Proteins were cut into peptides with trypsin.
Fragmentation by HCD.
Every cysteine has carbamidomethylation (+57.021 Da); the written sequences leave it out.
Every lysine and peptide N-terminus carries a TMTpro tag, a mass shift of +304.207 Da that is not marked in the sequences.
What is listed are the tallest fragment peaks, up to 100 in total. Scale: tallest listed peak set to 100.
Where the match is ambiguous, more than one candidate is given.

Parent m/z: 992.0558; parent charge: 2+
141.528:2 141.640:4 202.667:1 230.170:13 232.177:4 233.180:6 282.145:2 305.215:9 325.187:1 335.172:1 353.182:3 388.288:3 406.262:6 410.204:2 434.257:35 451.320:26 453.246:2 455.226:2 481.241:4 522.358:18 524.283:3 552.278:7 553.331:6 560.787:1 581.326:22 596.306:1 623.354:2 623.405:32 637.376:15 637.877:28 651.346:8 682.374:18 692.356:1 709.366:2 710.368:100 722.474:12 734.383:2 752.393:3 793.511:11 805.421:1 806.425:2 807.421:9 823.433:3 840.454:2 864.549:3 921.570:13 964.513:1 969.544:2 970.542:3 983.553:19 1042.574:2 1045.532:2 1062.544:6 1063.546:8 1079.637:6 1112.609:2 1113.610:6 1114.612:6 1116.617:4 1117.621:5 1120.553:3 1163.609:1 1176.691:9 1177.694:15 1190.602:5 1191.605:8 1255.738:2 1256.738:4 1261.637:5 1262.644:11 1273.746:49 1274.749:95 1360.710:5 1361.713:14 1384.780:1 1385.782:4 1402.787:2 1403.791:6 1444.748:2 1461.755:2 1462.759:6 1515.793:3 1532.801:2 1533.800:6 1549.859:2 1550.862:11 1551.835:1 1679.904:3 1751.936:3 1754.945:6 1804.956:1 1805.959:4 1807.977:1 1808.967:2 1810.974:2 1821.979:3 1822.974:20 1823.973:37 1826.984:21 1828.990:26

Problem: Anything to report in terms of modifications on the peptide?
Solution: None to report.

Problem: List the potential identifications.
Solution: EFEPPSAGAAVTAK (near certain, 99%)

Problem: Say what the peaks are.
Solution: 282.145 internal-PPS, 305.215 whole tag, 353.182 internal-PPSA, 406.262 a(1), 410.204 internal-PPSAG, 434.257 b(1), 451.320 y(1), 455.226 internal-PSAGAA, 481.241 internal-PPSAGA, 522.358 y(2), 553.331 a(2), 581.326 b(2), 623.405 y(3), 637.376 y(11)(2+), 682.374 a(3), 692.356 b(3)-18, 710.368 b(3), 722.474 y(4), 793.511 y(5), 807.421 b(4), 864.549 y(6), 921.570 y(7), 1062.544 b(7), 1079.637 y(9), 1176.691 y(10), 1190.602 b(9), 1255.738 y(11)-18, 1261.637 b(10), 1273.746 y(11), 1360.710 b(11), 1384.780 y(12)-18, 1402.787 y(12), 1461.755 b(12), 1532.801 b(13), 1549.859 y(13)

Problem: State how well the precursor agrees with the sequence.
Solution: Expected m/z 992.0558; deviation 0.0 ppm.

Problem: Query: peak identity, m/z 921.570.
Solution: The annotation at m/z 921.570 is y(7), which stands for the last 7 residues (GAAVTAK), charge 1+.